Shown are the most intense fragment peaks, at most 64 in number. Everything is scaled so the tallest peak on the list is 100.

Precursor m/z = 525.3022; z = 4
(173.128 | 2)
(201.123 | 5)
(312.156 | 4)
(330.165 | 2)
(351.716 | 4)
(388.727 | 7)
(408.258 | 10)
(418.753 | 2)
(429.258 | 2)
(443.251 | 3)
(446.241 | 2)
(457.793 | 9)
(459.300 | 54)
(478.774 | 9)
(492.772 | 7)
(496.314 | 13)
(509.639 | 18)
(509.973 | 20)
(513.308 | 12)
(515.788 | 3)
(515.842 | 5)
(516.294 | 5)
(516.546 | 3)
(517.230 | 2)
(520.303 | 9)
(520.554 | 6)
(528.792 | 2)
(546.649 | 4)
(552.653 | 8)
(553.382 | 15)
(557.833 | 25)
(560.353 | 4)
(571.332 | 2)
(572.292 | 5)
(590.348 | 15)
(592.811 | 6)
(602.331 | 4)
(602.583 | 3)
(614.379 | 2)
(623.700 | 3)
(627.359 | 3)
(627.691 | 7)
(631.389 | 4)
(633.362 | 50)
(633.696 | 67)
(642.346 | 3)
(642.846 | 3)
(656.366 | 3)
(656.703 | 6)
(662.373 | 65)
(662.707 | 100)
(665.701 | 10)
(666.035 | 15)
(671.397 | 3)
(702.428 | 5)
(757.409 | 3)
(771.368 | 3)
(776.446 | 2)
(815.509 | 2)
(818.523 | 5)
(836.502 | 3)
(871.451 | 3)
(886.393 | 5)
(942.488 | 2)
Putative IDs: {"ISELEGKNLAEVIAAGRSKL": "99%"}
Mass error: +0.2 ppm; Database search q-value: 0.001; Order taken from the database: G6-K7, A10-E11, G16-K19
Ions assigned: 173.128 [a2]; 201.123 [b2]; 312.156 [b3-H2O]; 330.165 [b3]; 351.716 [y7++]; 408.258 [y8++]; 429.258 [GRSK internal]; 443.251 [b4]; 457.793 [y9++]; 492.772 [b9++]; 509.639 [y15+++]; 509.973 [y15+++ isotope]; 513.308 [y10-H2O++]; 552.653 [y16+++]; 557.833 [y11++]; 560.353 [y5]; 572.292 [b5]; 590.348 [y17+++]; 592.811 [b11++]; 614.379 [y12++]; 631.389 [y6]; 633.362 [y18+++]; 633.696 [y18+++ isotope]; 642.346 [b12++]; 642.846 [b12++ isotope]; 656.366 [b19+++]; 656.703 [b19+++ isotope]; 662.373 [y19+++]; 662.707 [y19+++ isotope]; 671.397 [y13++]; 702.428 [y7]; 757.409 [b7]; 815.509 [y8]; 871.451 [b8]

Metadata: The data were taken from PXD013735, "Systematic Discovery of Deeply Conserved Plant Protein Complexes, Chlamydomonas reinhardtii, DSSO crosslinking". Source species: Chlamydomonas reinhardtii. The peptides result from digestion with chymotrypsin. The mass spectrometer used was Orbitrap Fusion Lumos, with CID as the fragmentation method.